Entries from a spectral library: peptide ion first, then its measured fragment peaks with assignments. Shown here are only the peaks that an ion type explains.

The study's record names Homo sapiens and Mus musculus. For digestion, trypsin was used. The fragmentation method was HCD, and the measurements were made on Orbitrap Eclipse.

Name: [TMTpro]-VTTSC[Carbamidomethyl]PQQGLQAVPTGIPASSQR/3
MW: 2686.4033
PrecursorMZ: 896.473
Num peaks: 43
169.097 4 internal PA
171.113 4 internal GL
175.119 9 y1
198.124 3 internal PQ-CO
199.108 3 internal PT
200.103 4 internal QA
226.119 24 internal PQ
238.119 9 internal PTG-H2O
242.150 3 internal LQ
256.129 14 internal PTG
299.171 10 internal QGL
305.215 4 cleaved tag
354.177 13 internal PQQ
369.213 5 internal AVPT
370.209 3 internal GLQA
376.288 5 a1
404.283 23 b1
411.199 5 internal PQQG
471.220 3 internal PASSQ
477.242 3 y4
505.331 11 b2
588.368 4 b3-H2O
606.378 13 b3
628.305 17 y6-NH3
645.332 37 y6
675.400 11 b4-H2O
693.410 19 b4
815.437 6 y8
825.445 21 a5
835.430 17 b5-H2O
853.440 59 b5
916.484 6 y9
995.525 8 y10-H2O
996.516 6 y10-NH3
1013.536 100 y10
1050.558 4 a7
1078.551 12 b7
1112.605 12 y11
1183.642 13 y12
1206.609 4 b8
1263.631 3 b9
1311.700 6 y13
1481.806 4 y15
Confidence: very strong

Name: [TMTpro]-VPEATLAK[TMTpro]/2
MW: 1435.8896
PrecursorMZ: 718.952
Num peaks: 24
199.108 5 internal PE-CO
227.103 8 internal PE
298.140 10 internal PEA
305.214 51 cleaved tag
376.288 66 a1
399.188 7 internal PEAT
404.283 100 b1
451.320 36 y1
512.271 5 internal PEATL
522.357 27 y2
583.309 3 internal PEATLA
602.383 2 a3
630.378 7 b3
635.442 13 y3
701.416 5 b4
736.489 11 y4
784.450 2 b5-H2O
802.462 8 b5
807.526 10 y5
915.546 4 b6
936.568 3 y6
986.583 4 b7
1015.611 5 y7-H2O
1033.621 60 y7
Confidence: very strong

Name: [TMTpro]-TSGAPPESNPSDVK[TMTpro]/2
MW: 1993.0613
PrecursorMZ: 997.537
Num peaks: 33
195.113 7 internal PP
227.103 11 internal PE
282.108 7 internal PSD-H2O
300.119 14 internal PSD
305.215 22 cleaved tag
324.155 15 internal PPE
378.268 8 a1
399.188 4 internal PSDV
406.262 30 b1
411.188 12 internal PPES
428.177 11 internal PESN
451.320 50 y1
475.283 4 b2-H2O
493.294 18 b2
522.321 5 a3
525.231 29 internal PPESN
532.305 9 b3-H2O
550.316 64 b3
550.389 46 y2
593.358 69 a4
621.353 100 b4
665.415 9 y3
718.405 7 b5
752.446 5 y4
831.492 4 y5-H2O
849.499 44 y5
944.500 4 b7
963.538 6 y6
1050.575 5 y7
1051.581 5 y7 iso1
1145.571 7 b9
1146.577 10 b9 iso1
1373.721 11 y10
Confidence: very strong

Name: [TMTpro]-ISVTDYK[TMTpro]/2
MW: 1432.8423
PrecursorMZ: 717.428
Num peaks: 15
305.215 95 cleaved tag
390.305 80 a1
418.299 100 b1
451.321 63 y1
487.321 12 b2-H2O
505.332 69 b2
576.405 20 a3
586.392 12 b3-H2O
604.401 25 b3
614.385 72 y2
705.447 24 b4
729.412 21 y3
820.475 59 b5
830.460 31 y4
1016.559 18 y6
Confidence: very strong

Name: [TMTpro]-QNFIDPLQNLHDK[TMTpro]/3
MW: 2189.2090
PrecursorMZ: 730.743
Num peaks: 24
120.081 28 F immonium
183.149 16 internal PL-CO
211.144 8 internal PL
213.087 7 internal DP
243.109 7 internal QN
253.093 8 internal HD
305.214 46 cleaved tag
339.203 14 internal PLQ
352.207 14 y3^2+
433.273 22 b1
451.320 79 y1
453.245 6 internal PLQN
547.316 43 b2
566.346 37 y2
666.389 14 a3
694.384 45 b3
703.405 35 y3
807.467 25 b4
816.489 10 y4
905.468 10 b5-NH3
922.494 100 b5
930.531 12 y5
1132.630 13 b7
1268.726 11 y8
Confidence: very strong

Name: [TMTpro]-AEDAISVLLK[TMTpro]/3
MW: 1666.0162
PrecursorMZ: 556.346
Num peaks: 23
159.112 5 internal SV-CO
183.112 8 internal IS-H2O
187.107 4 internal SV
201.123 3 internal IS
300.191 2 internal ISV
305.214 12 cleaved tag
376.251 11 b1
451.320 78 y1
505.294 9 b2
564.404 55 y2
620.321 70 b3
663.363 5 a4
673.346 3 b4-H2O
677.487 21 y3
691.357 100 b4
776.447 4 a5
776.555 2 y4
804.442 17 b5
863.587 3 y5
873.462 69 b6-H2O
891.472 19 b6
972.531 7 b7-H2O
990.542 4 b7
Confidence: very strong